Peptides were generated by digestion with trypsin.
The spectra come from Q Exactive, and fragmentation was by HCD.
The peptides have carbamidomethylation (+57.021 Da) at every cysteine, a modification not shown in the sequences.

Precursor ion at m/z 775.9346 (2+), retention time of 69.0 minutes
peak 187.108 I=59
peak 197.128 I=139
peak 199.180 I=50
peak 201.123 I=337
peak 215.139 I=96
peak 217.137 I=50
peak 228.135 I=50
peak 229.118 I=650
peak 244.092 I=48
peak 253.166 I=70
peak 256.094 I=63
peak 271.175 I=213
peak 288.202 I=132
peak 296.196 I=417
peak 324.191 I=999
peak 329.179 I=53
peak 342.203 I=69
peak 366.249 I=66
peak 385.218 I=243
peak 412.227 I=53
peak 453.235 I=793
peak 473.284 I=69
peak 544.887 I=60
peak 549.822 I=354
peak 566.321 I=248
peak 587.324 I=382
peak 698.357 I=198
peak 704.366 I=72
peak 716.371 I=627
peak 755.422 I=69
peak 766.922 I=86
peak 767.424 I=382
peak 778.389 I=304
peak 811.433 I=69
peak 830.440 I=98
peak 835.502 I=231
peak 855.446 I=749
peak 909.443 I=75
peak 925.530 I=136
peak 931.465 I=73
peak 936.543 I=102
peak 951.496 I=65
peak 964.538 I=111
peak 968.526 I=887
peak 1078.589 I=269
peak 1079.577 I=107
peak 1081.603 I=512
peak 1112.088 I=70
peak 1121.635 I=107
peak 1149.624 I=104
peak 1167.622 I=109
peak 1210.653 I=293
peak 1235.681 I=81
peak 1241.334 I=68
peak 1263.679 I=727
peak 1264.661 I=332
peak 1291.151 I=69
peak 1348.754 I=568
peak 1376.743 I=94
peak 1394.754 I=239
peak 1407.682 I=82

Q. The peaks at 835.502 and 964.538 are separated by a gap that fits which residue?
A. That is a gap of 129.036, so it matches glutamate (E) (residue mass 129.043).

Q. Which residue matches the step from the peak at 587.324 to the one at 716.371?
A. It works out to 129.047, which fits glutamate (E) (residue mass 129.043).

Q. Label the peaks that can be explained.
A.
197.128	a2
201.123	int(VE-CO)
228.135	int(NL)
229.118	int(VE)
244.092	int(EN)
271.175	y2-NH3
288.202	y2
296.196	a3
324.191	b3
342.203	int(IVE)
385.218	y3-NH3
453.235	b4
473.284	y4
549.822	y9²⁺
566.321	b5
587.324	y5
698.357	y6-H2O
716.371	y6
766.922	parent-H2O²⁺
767.424	parent-NH3²⁺
835.502	b7
855.446	y7-NH3
964.538	b8
968.526	y8-NH3
1078.589	b9
1081.603	y9-NH3
1121.635	a10
1149.624	b10
1210.653	y10-NH3
1235.681	a11
1263.679	b11
1348.754	a12
1376.743	b12

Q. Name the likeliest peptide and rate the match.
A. [-17.0265]-QIVELLRENANLR [99%]

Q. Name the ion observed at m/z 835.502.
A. The signal at m/z 835.502 is annotated b7: the first 7 residues (QIVELLR), charge 1+.

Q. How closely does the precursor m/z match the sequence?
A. A theoretical m/z of 775.9361 puts the error at -1.9 ppm.

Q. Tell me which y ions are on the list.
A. y2, y4, y5, y6 and y9.